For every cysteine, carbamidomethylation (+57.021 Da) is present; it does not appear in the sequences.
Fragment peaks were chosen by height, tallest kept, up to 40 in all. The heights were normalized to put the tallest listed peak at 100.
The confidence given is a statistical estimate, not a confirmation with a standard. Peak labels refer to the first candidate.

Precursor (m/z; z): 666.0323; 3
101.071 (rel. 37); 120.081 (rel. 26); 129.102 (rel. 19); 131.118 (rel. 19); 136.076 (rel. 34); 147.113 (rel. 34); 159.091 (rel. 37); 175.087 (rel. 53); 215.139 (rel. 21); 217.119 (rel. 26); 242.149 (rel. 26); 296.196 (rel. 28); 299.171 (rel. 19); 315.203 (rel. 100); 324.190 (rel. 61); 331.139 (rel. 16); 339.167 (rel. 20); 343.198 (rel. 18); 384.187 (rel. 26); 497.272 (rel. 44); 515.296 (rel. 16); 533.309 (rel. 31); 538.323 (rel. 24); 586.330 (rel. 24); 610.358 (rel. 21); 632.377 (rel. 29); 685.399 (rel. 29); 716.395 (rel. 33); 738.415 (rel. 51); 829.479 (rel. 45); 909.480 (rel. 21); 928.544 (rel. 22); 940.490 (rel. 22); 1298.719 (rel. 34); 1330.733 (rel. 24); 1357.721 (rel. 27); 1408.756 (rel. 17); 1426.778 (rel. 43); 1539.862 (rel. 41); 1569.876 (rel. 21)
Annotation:
mz,ion
147.113,y1 +K
315.203,y3 +PA
716.395,y7
829.479,y8 +L
928.544,y9 +V
384.187,b4
497.272,b5 +I
610.358,b6 +L
738.415,b7 +Q
940.490,b8 +W(+15.99)
129.102,y1-H2O
101.071,imm Q
159.091,imm W
Candidate: SPAQILQW(+15.99)QVLSNTVPAK (0.90)
Cleavages seen: 10 of 17
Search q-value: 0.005
Protein: Kappa-casein (CSN3, P02668)
Taxon: Bos taurus
Precursor neutral mass: 1995.075 Da

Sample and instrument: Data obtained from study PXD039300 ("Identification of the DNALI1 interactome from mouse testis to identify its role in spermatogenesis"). This sample is of Mus musculus origin. Conditions of this sample: material: testis; genotype: wild type; treatment: anti-DNALI1 immunoprecipitation; extract: anti-DNALI1 immunoprecipitate; method: Orbitrap Fusion HCD DDA. Peptides were generated by digestion with trypsin. Processing: isotope clusters collapsed and converted to charge 1; other peaks left as measured.